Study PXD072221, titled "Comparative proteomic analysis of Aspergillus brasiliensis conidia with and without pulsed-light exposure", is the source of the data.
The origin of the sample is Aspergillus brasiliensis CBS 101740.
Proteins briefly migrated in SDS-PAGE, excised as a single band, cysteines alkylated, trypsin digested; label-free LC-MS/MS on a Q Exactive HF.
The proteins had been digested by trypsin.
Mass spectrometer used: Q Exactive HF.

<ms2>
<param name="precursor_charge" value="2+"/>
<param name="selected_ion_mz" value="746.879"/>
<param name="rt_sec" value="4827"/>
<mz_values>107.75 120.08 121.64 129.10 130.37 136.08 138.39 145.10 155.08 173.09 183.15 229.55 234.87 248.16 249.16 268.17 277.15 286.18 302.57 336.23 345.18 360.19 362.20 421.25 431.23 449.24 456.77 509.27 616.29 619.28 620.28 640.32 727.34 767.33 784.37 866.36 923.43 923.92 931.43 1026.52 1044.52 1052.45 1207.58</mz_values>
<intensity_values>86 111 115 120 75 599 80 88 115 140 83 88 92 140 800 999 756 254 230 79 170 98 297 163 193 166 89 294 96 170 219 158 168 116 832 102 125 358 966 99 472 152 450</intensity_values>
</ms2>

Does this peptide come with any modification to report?
Nope.

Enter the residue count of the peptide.
13 residues.

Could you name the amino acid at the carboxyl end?
K, lysine.

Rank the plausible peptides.
ATIYLFGSMFNTK
Estimated probability: 0.99
Other candidates: none found

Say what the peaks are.
imm F 120.08, y1-H2O 129.10, imm Y 136.08, a2 145.10, b2-H2O 155.08, b2 173.09, y2 248.16, IY-CO internal 249.16, b3-H2O 268.17, IY internal 277.15, b3 286.18, y3-NH3 345.18, y3 362.20, a4 421.25, b4-H2O 431.23, b4 449.24, y4 509.27, y5 640.32, y6 727.34, y7-NH3 767.33, y7 784.37, y8 931.43, y9-H2O 1026.52, y9 1044.52, y10 1207.58